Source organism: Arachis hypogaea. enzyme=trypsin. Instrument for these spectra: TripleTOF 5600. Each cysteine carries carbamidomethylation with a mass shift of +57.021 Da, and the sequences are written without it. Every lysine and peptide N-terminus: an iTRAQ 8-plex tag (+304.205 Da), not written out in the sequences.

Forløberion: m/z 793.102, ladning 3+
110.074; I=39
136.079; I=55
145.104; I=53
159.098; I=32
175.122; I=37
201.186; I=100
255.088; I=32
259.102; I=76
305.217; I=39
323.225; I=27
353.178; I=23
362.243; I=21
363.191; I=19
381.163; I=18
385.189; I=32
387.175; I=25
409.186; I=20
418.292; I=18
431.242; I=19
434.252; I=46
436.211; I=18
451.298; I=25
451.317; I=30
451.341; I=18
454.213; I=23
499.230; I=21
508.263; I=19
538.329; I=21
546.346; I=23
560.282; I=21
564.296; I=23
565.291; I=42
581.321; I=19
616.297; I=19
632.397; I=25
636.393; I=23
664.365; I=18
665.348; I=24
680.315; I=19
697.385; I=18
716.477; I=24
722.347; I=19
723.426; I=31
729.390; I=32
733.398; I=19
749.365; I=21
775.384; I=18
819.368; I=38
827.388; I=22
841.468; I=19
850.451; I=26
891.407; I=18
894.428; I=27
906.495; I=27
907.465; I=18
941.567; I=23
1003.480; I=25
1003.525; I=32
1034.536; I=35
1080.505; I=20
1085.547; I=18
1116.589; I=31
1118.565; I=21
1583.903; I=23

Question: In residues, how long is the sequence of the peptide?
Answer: Residues: 17.

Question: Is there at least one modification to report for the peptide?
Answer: No modifications to list.

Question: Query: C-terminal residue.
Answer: R = arginine.

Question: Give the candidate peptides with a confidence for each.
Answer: EMVEIQQVLLAMQEQQR
Chance of being right: 99%

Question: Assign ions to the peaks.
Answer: 175.122 y1 +R, 431.242 y3 +QQ, 560.282 y4 +E, 819.368 y6 +MQ, 1003.480 y8 +LA, 1116.589 y9 +L, 434.252 b1 +E, 565.291 b2 +M, 664.365 b3 +V, 906.495 b5 +EI, 1034.536 b6 +Q, 775.384 b4-H2O

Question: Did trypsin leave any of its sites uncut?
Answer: Missed sites: 0.